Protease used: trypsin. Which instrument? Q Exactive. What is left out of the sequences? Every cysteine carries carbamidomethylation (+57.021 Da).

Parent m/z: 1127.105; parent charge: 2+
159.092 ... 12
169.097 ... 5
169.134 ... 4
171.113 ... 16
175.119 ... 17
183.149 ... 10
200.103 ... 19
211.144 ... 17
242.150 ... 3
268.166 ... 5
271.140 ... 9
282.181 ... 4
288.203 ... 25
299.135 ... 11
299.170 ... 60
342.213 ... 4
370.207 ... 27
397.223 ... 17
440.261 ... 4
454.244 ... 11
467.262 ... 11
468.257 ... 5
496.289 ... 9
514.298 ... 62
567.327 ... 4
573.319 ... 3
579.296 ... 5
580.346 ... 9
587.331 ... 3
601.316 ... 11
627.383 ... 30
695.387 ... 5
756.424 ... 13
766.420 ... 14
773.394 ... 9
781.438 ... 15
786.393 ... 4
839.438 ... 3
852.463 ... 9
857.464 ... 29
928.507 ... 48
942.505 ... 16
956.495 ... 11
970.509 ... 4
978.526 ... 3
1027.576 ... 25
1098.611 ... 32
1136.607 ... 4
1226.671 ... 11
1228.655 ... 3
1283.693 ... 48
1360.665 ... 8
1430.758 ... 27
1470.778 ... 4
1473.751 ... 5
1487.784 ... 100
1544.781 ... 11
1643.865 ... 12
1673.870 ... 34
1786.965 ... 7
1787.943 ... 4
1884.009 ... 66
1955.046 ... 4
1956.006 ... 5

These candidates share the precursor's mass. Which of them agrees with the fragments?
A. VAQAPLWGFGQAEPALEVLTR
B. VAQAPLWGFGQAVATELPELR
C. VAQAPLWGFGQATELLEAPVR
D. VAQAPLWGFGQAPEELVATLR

(B)
Matched fragment ions of the b and y series: 19 for A, 25 for B, 19 for C and 20 for D.

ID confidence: 99%
Ions assigned:
m/z 175.119: y1
m/z 288.203: y2
m/z 514.298: y4
m/z 627.383: y5
m/z 756.424: y6
m/z 857.464: y7
m/z 928.507: y8
m/z 1027.576: y9
m/z 1098.611: y10
m/z 1226.671: y11
m/z 1283.693: y12
m/z 1430.758: y13
m/z 1487.784: y14
m/z 1673.870: y15
m/z 1786.965: y16
m/z 1884.009: y17
m/z 942.505: y17^2+
m/z 1955.046: y18
m/z 171.113: b2
m/z 299.170: b3
m/z 370.207: b4
m/z 467.262: b5
m/z 580.346: b6
m/z 766.420: b7
m/z 970.509: b9
m/z 496.289: y4-H2O
m/z 1470.778: y14-NH3
m/z 342.213: a4
m/z 169.097: internal AP
m/z 183.149: internal PL-CO
m/z 200.103: internal AQ
m/z 211.144: internal PL
m/z 242.150: internal AVA
m/z 271.140: internal AQA
m/z 282.181: internal APL
m/z 397.223: internal PLW
m/z 454.244: internal PLWG
m/z 468.257: internal APLW
m/z 601.316: internal PLWGF
m/z 159.092: Imm-W